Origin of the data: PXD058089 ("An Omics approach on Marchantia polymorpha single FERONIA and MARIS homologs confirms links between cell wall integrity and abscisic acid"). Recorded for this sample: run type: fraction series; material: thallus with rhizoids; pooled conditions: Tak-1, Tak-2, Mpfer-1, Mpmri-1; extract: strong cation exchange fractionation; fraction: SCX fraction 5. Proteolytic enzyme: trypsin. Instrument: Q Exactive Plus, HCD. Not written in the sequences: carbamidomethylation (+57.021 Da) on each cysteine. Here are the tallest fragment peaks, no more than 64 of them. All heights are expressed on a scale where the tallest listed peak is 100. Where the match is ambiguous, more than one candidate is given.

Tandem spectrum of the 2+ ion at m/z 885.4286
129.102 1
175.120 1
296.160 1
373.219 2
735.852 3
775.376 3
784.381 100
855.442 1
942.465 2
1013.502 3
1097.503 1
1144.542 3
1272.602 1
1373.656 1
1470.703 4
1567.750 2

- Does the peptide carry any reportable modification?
  No, none.

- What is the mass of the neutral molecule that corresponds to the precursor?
  The expression (m/z − 1.00728) × 2 evaluates to 1768.843 Da.

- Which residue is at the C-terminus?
  Arginine (R).

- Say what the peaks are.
  784.381 [y14^2] | 1470.703 [y13] | 1013.502 [y9] | 775.376 [y14-18^2] | 1144.542 [y10] | 735.852 [y13^2] | 373.219 [y3] | 942.465 [y8] | 1567.750 [y14] | 1373.656 [y12] | 1272.602 [y11] | 175.120 [y1] | 296.160 [int(TPP)] | 855.442 [y7]

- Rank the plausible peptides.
  TTPPTQMASSFTFPTR
Certainty: 0.99

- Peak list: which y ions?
  y1, y3, y7, y8, y9, y10, y11, y12, y13 and y14.

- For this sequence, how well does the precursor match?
  The theoretical value, m/z 885.4300, yields a relative error of -1.6 ppm.

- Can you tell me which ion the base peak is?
  The m/z 784.381 peak is y14^2, meaning the last 14 residues (PPTQMASSFTFPTR), charge 2+.

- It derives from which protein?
  Nuclear pore complex protein NUP1 (Mp_3g05990, A0AAF6AXW0), residues 752 to 767 (shared; other genes: 1).